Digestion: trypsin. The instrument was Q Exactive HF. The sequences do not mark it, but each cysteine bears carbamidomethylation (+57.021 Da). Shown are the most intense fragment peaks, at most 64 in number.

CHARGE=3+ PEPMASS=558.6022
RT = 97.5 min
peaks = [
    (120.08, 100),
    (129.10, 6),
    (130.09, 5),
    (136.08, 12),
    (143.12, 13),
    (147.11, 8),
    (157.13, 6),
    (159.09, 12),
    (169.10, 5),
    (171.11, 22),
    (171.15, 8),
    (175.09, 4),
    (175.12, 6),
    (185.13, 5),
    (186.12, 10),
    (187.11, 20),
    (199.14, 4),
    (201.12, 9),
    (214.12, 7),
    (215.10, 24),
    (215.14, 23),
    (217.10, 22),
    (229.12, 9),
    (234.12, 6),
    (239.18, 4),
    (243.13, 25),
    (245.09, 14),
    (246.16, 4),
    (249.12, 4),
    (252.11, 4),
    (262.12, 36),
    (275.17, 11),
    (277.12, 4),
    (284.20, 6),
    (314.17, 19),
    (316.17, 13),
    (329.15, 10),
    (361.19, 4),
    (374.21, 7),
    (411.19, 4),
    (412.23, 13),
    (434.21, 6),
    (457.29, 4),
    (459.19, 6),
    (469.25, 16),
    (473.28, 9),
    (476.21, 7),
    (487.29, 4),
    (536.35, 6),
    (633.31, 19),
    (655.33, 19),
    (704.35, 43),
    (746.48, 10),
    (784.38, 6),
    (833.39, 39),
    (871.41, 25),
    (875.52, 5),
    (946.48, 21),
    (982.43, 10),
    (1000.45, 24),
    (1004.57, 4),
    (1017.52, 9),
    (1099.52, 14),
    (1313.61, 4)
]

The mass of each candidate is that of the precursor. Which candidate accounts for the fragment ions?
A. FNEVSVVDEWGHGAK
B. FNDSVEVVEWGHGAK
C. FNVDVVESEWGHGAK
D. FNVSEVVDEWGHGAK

Answer: C
Number of matched b and y ions: 7 for A, 7 for B, 13 for C and 9 for D.

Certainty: confident, 99%
Fragment annotation: imm F at 120.08, y1-H2O+ at 129.10, y1-NH3+ at 130.09, y1+ at 147.11, imm W at 159.09, int(VV-CO) at 171.15, int(NV-CO) at 186.12, int(VD-CO) at 187.11, int(VV) at 199.14, y2-NH3+ at 201.12, int(NV) at 214.12, int(VD) at 215.10, int(VE) at 229.12, a2+ at 234.12, b2-NH3+ at 245.09, int(GHG) at 252.11, b2+ at 262.12, y3+ at 275.17, int(VDV) at 314.17, int(NVD) at 329.15, b3+ at 361.19, y4+ at 412.23, b4-NH3+ at 459.19, y5+ at 469.25, b4+ at 476.21, y6+ at 655.33, y7+ at 784.38, y8+ at 871.41, y9-H2O+ at 982.43, y9+ at 1000.45, y10+ at 1099.52, y12+ at 1313.61
Probably mixed in: VALEACVQAR, 2+, precursor 558.79. Ions: b2+ at 171.11, y1+ at 175.12, y2+ at 246.16, b3+ at 284.20, y3+ at 374.21, y4+ at 473.28, y5+ at 633.31, y6+ at 704.35, y7+ at 833.39, y8+ at 946.48, y9+ at 1017.52